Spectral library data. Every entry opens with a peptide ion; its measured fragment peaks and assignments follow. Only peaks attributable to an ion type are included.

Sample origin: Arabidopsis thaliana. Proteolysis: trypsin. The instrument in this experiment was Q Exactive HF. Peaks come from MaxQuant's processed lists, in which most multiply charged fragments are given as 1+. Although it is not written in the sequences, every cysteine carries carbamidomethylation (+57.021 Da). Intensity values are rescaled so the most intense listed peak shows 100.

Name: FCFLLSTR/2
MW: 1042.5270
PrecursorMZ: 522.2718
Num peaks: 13
86.097 91 imm(L/I)
120.081 100 imm(F)
173.128 14 internal LS-CO
175.120 11 y1+
201.123 19 internal LS
280.111 20 a2+
308.106 41 b2+
363.198 16 y3+
455.174 9 b3+
476.281 29 y4+
589.366 37 y5+
736.434 89 y6+
896.464 20 y7+
ID confidence: 99%